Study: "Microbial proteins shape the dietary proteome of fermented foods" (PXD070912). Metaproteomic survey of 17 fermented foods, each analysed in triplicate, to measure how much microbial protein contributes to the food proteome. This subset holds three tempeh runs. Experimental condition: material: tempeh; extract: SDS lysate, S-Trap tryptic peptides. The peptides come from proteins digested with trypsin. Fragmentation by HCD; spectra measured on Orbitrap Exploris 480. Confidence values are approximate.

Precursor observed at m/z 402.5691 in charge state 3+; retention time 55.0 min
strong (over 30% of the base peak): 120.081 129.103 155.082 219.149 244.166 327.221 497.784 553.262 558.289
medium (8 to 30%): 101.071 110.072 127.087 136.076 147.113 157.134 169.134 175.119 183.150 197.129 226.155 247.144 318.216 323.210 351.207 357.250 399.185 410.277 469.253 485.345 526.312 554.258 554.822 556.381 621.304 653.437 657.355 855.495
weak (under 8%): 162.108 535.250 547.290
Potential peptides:
1. PGPVSDPAKLPK - almost certain, 99%
Chemical formula: C55H92N14O16; Calculated monoisotopic mass: 1204.6816 Da; Precursor error: +3.2 ppm; Explained intensity: 59%; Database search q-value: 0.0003; Precursor neutral mass: 1204.685 Da; Order taken from the database: P3-V4, S5-D6
Peak labels: 127.09 a2, 129.10 y1-H2O, 147.11 y1, 155.08 b2, 169.13 PV-CO internal, 197.13 PV internal, 226.16 y2-H2O, 244.17 y2, 323.21 a4, 327.22 y6^2, 351.21 b4, 357.25 y3, 399.19 PVSD internal, 410.28 PAKL internal, 485.35 y4, 526.31 y10^2, 535.25 b6-H2O, 553.26 b6, 554.82 y11^2, 556.38 y5, 653.44 y6, 855.50 y8